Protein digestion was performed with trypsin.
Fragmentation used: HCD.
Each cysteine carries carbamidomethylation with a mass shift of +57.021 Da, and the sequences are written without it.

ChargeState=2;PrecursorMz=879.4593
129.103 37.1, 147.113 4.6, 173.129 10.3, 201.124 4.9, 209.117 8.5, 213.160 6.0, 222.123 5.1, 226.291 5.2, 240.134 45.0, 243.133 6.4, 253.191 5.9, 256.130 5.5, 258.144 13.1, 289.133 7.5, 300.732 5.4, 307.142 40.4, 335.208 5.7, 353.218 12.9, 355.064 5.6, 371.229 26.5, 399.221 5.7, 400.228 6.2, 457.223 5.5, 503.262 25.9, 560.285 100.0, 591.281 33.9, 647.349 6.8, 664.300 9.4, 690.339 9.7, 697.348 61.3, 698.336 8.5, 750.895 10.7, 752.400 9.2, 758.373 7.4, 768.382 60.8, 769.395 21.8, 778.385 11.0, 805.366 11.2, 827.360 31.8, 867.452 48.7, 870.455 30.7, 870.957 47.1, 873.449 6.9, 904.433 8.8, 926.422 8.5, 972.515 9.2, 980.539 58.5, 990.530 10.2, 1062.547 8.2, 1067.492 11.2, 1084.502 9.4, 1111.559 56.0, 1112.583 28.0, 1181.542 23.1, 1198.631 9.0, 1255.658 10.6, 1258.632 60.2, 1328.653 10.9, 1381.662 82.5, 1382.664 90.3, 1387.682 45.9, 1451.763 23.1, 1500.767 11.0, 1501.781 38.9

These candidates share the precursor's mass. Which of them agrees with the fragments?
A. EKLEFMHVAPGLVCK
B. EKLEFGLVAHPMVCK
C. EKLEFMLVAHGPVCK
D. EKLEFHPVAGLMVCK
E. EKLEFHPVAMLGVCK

The answer is C.

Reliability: secure, 99%
Assigned peaks: 129.103: y1-H2O+, 147.113: y1+, 213.160: int LV, 240.134: b2-H2O+, 243.133: int LE, 258.144: b2+, 289.133: y2-H2O+, 307.142: y2+, 353.218: b3-H2O+, 371.229: b3+, 503.262: y4+, 560.285: y5+, 647.349: b5+, 697.348: y6+, 750.895: y13++, 768.382: y7+, 778.385: b6+, 867.452: y8+, 870.455: precursor-H2O++, 870.957: precursor-NH3++, 873.449: b7-H2O+, 972.515: b8-H2O+, 980.539: y9+, 990.530: b8+, 1111.559: y10+, 1198.631: b10+, 1255.658: b11+, 1258.632: y11+, 1387.682: y12+, 1451.763: b13+, 1500.767: y13+